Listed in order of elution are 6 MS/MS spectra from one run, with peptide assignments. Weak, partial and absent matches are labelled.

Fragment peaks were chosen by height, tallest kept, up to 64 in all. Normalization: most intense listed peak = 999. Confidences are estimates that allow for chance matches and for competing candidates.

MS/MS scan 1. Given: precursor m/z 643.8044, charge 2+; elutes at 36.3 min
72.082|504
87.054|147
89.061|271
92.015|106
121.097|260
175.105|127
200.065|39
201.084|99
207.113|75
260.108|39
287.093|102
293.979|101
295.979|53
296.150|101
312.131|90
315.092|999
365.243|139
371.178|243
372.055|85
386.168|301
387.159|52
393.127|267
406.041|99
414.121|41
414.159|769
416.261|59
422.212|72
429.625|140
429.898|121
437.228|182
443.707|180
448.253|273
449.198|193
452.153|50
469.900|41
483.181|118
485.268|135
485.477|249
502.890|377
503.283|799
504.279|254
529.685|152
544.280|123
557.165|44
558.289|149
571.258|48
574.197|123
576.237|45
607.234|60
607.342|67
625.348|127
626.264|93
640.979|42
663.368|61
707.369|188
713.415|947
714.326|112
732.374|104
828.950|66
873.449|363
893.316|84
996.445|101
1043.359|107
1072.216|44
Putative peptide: [Formyl]-GNDVC[Carbamidomethyl]PIPGTTK
Estimated confidence: 40%
Could also be: none of these 60%
Neutral mass: 1285.594 Da
Annotation:
72.082|504 imm V
87.054|147 imm N
89.061|271 none
92.015|106 none
121.097|260 none
175.105|127 none
200.065|39 b2
201.084|99 none
207.113|75 none
260.108|39 internal VC[Carbamidomethyl]
287.093|102 a3
293.979|101 none
295.979|53 none
296.150|101 none
312.131|90 none
315.092|999 b3
365.243|139 none
371.178|243 none
372.055|85 none
386.168|301 a4
387.159|52 none
393.127|267 none
406.041|99 none
414.121|41 none
414.159|769 b4
416.261|59 none
422.212|72 none
429.625|140 none
429.898|121 none
437.228|182 y8^2
443.707|180 none
448.253|273 none
449.198|193 none
452.153|50 none
469.900|41 none
483.181|118 none
485.268|135 y5-H2O
485.477|249 none
502.890|377 none
503.283|799 y5
504.279|254 none
529.685|152 none
544.280|123 y10^2
557.165|44 b5-NH3
558.289|149 none
571.258|48 none
574.197|123 b5
576.237|45 none
607.234|60 none
607.342|67 none
625.348|127 none
626.264|93 none
640.979|42 none
663.368|61 none
707.369|188 none
713.415|947 y7
714.326|112 none
732.374|104 none
828.950|66 none
873.449|363 y8
893.316|84 none
996.445|101 none
1043.359|107 none
1072.216|44 none

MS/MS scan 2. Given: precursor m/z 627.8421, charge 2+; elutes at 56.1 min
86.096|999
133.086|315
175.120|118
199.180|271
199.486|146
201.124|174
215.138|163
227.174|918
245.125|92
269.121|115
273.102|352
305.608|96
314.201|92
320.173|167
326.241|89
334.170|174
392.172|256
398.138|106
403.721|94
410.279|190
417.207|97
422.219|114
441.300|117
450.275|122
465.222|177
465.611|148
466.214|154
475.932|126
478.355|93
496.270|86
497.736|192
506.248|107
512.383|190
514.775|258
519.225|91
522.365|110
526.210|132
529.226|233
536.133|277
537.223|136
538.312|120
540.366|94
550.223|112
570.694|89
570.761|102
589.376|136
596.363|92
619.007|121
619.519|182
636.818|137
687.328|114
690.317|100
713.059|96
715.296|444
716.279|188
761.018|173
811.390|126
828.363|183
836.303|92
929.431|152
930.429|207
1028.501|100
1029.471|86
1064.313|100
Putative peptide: LLVTLGEHGC[Carbamidomethyl]R
Estimated confidence: 90%
Could also be: -
Chemical formula: C53H91N17O16S
Mass error: +11.6 ppm
Backbone bonds with an ion: 7 of 10
Neutral mass: 1253.670 Da
Annotation:
86.096|999 imm L/I
133.086|315 none
175.120|118 y1
199.180|271 a2
199.486|146 none
201.124|174 none
215.138|163 none
227.174|918 b2
245.125|92 none
269.121|115 none
273.102|352 none
305.608|96 none
314.201|92 none
320.173|167 none
326.241|89 b3
334.170|174 none
392.172|256 y3
398.138|106 none
403.721|94 none
410.279|190 none
417.207|97 none
422.219|114 none
441.300|117 none
450.275|122 none
465.222|177 y8^2
465.611|148 none
466.214|154 none
475.932|126 none
478.355|93 none
496.270|86 none
497.736|192 none
506.248|107 none
512.383|190 a5
514.775|258 none
519.225|91 none
522.365|110 b5-H2O
526.210|132 none
529.226|233 y4
536.133|277 none
537.223|136 none
538.312|120 none
540.366|94 b5
550.223|112 none
570.694|89 none
570.761|102 none
589.376|136 none
596.363|92 none
619.007|121 none
619.519|182 none
636.818|137 none
687.328|114 none
690.317|100 none
713.059|96 none
715.296|444 y6
716.279|188 none
761.018|173 none
811.390|126 none
828.363|183 y7
836.303|92 none
929.431|152 y8
930.429|207 none
1028.501|100 y9
1029.471|86 none
1064.313|100 none

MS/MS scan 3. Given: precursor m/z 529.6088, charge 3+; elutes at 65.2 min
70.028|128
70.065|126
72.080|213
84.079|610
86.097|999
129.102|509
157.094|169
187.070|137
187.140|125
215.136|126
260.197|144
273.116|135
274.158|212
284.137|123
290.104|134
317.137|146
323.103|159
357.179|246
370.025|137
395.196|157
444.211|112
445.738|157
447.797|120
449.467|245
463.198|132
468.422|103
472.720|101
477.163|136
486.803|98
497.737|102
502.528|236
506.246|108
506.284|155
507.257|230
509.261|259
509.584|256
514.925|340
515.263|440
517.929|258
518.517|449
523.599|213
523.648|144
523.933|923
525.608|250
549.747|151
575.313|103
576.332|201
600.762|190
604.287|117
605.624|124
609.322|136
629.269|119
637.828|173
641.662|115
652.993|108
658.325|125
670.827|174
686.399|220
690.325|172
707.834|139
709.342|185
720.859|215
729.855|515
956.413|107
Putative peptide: unassigned
Neutral mass: 1585.805 Da

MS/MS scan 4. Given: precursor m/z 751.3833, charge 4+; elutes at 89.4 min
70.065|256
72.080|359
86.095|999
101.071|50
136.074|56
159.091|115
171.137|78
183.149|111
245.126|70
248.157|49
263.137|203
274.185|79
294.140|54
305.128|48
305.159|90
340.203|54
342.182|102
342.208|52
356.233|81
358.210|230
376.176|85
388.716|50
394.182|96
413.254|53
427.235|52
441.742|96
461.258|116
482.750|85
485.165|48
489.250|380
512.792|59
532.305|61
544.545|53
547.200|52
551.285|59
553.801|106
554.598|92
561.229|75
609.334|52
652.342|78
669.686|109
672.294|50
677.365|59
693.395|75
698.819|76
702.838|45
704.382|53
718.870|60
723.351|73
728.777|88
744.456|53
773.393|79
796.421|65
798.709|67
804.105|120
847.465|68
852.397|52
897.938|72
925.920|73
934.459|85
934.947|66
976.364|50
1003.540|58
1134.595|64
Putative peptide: no confident match
Neutral mass: 3001.504 Da

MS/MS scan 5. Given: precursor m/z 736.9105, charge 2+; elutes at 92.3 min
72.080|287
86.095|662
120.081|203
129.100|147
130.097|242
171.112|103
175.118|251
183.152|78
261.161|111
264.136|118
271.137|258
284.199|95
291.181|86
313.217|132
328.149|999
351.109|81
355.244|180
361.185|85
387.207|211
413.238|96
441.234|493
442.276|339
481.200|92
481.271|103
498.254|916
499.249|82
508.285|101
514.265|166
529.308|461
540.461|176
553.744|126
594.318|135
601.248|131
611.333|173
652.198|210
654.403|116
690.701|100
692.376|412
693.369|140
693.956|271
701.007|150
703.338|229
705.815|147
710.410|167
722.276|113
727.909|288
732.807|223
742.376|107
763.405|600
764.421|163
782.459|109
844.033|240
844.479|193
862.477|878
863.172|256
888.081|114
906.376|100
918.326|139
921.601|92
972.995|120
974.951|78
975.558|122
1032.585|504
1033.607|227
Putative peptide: [Formyl]-ELGIGIVAYSPLGR
Estimated confidence: 90%
Could also be: -
Chemical formula: C67H109N17O20
Mass error: +2.0 ppm
Backbone bonds with an ion: 9 of 13
Neutral mass: 1471.806 Da
Annotation:
72.080|287 imm V
86.095|662 imm L/I
120.081|203 none
129.100|147 none
130.097|242 none
171.112|103 internal LG
175.118|251 y1
183.152|78 none
261.161|111 none
264.136|118 none
271.137|258 none
284.199|95 none
291.181|86 none
313.217|132 none
328.149|999 b3
351.109|81 none
355.244|180 none
361.185|85 none
387.207|211 none
413.238|96 a4
441.234|493 b4
442.276|339 y4
481.200|92 none
481.271|103 none
498.254|916 b5
499.249|82 none
508.285|101 y10-NH3^2
514.265|166 none
529.308|461 y5
540.461|176 none
553.744|126 none
594.318|135 none
601.248|131 none
611.333|173 b6
652.198|210 none
654.403|116 none
690.701|100 none
692.376|412 y6
693.369|140 none
693.956|271 none
701.007|150 none
703.338|229 none
705.815|147 none
710.410|167 b7
722.276|113 none
727.909|288 p-H2O^2
732.807|223 none
742.376|107 none
763.405|600 y7
764.421|163 none
782.459|109 none
844.033|240 none
844.479|193 y8-H2O
862.477|878 y8
863.172|256 none
888.081|114 none
906.376|100 none
918.326|139 none
921.601|92 none
972.995|120 none
974.951|78 none
975.558|122 y9
1032.585|504 y10
1033.607|227 none

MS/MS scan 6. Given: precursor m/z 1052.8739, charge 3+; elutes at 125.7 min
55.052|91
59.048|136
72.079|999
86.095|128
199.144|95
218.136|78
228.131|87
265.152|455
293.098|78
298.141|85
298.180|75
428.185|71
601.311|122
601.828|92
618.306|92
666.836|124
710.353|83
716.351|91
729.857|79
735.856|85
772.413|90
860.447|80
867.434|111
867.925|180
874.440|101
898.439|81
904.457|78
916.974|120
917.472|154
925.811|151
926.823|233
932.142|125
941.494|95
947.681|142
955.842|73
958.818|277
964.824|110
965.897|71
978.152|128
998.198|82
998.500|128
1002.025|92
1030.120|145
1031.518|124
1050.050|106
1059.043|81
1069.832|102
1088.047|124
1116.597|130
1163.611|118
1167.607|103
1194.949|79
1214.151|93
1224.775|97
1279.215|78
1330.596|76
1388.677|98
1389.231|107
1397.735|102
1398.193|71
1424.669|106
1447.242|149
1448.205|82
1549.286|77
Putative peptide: KHLEE[Methyl]HVSNLMSSNIVQTLGTMLDTVVF
Estimated confidence: 15%
Could also be: KHLE[Methyl]EHVSNLMSSNIVQTLGTMLDTVVF 15%; none of these 70%
Positional isomers that this scan does not fully resolve.
Neutral mass: 3155.600 Da
Annotation under the best match:
55.052|91 none
59.048|136 none
72.079|999 imm V
86.095|128 imm L/I
199.144|95 none
218.136|78 none
228.131|87 none
265.152|455 y2
293.098|78 none
298.141|85 none
298.180|75 none
428.185|71 none
601.311|122 b10^2
601.828|92 none
618.306|92 none
666.836|124 b11^2
710.353|83 b12^2
716.351|91 none
729.857|79 none
735.856|85 none
772.413|90 none
860.447|80 none
867.434|111 b15^2
867.925|180 none
874.440|101 none
898.439|81 none
904.457|78 none
916.974|120 b16^2
917.472|154 b16^2 isotope
925.811|151 none
926.823|233 none
932.142|125 none
941.494|95 none
947.681|142 none
955.842|73 none
958.818|277 none
964.824|110 none
965.897|71 none
978.152|128 none
998.198|82 none
998.500|128 none
1002.025|92 none
1030.120|145 none
1031.518|124 b18^2
1050.050|106 none
1059.043|81 none
1069.832|102 none
1088.047|124 b19^2
1116.597|130 b20^2
1163.611|118 none
1167.607|103 none
1194.949|79 none
1214.151|93 none
1224.775|97 none
1279.215|78 none
1330.596|76 none
1388.677|98 b25-NH3^2
1389.231|107 none
1397.735|102 none
1398.193|71 none
1424.669|106 none
1447.242|149 none
1448.205|82 none
1549.286|77 none

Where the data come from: The analysed material came from Morus alba. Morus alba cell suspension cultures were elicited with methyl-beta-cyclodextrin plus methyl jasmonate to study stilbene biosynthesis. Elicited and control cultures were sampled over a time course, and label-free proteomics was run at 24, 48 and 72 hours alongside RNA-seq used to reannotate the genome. Sample details: material: suspension culture cells; extract: total protein, phenol extraction, tryptic digest; time: 72 h. The proteins were cleaved with trypsin. The peptide ions were fragmented by CID; the mass spectrometer was 6550 iFunnel Q-TOF LC/MS.